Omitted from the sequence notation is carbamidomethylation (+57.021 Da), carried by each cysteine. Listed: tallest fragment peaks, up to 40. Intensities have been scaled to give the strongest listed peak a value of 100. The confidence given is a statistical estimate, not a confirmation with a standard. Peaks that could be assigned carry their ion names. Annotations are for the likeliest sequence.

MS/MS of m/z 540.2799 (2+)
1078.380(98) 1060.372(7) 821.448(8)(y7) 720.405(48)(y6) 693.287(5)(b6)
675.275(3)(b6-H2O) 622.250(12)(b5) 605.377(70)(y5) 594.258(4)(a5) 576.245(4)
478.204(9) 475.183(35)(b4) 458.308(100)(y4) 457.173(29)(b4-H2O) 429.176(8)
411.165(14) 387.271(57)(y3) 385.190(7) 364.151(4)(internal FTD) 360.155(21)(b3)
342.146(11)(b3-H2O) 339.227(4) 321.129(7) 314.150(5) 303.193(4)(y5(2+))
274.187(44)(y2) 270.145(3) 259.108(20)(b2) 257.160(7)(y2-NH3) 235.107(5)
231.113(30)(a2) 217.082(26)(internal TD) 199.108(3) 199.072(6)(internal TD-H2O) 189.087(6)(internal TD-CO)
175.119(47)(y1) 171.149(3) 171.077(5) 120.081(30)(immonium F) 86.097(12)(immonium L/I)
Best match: (-17.03)-QFTDFALVR (very strong)
Theoretical neutral mass: 1078.5447 Da
Neutral mass: 1078.545 Da
Residues the ladder does not order: Q1-F2

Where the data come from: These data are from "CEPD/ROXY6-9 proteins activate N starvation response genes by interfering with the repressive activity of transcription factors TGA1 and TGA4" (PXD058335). The material is from Arabidopsis thaliana. Sample details: strain: Col-0; material: root; treatment: biotin 150 µM, 1 h; extract: streptavidin pull-down of biotinylated proteins. Proteins were cut into peptides with trypsin. Acquisition was done on Q Exactive HF. The peak lists were processed by MaxQuant, which moves fragments of known charge to their 1+ m/z.